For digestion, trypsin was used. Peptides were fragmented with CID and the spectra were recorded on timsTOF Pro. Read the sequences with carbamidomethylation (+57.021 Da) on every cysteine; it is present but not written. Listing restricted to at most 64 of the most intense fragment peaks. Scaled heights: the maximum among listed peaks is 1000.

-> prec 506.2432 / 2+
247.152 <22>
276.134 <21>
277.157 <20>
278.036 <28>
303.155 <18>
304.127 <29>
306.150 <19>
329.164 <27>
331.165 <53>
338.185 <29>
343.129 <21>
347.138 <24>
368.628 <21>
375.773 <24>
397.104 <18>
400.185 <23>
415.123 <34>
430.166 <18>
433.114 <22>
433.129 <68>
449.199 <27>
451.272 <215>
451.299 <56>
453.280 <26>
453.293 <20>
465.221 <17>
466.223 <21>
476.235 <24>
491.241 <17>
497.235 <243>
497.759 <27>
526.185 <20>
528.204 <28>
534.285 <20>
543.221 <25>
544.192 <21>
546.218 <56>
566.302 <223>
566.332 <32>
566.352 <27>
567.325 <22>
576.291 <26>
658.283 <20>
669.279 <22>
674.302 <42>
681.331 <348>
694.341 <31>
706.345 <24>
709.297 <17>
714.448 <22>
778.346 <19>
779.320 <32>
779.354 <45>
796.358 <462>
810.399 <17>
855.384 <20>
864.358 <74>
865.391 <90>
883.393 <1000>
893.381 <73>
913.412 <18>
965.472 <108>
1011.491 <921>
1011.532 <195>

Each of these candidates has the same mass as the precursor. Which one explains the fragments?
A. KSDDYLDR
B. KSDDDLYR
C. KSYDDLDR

Answer: B

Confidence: secure, 99%
Annotation: 277.157 = int(LY), 331.165 = b3, 338.185 = y2, 433.129 = int(SDDD), 451.272 = y3, 497.235 = parent-18^2+, 544.192 = b5-17, 566.302 = y4, 674.302 = b6, 681.331 = y5, 778.346 = y6-18, 796.358 = y6, 865.391 = y7-18, 883.393 = y7, 1011.491 = parent